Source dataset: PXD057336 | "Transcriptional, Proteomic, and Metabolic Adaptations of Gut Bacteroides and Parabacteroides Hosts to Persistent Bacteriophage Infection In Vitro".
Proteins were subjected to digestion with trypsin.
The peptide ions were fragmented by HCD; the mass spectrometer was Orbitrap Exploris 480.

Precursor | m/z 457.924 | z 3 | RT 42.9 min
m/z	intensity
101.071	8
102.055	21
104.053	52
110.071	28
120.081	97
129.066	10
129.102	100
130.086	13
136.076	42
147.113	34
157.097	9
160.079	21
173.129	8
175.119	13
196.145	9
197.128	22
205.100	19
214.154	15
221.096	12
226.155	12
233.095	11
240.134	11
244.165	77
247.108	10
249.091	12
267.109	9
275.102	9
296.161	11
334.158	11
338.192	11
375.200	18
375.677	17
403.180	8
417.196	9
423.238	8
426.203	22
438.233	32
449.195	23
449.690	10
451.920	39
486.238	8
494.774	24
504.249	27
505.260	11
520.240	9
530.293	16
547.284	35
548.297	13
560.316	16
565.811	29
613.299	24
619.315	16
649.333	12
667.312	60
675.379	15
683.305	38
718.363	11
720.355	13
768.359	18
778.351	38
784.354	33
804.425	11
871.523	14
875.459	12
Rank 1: QIAAIAEKGDVTR (99%)
Explained intensity: 21%
Bond coverage: 8 of 12
Fragment matches: a1 (101.071) | imm E (102.055) | y1 (175.119) | a2 (214.154) | b3-NH3 (296.161) | y6(2+) (338.192) | y8(2+) (438.233) | p-H2O(3+) (451.920) | y9(2+) (494.774) | y10(2+) (530.293) | y5 (547.284) | y11(2+) (565.811) | y6 (675.379) | y7 (804.425) | y8 (875.459)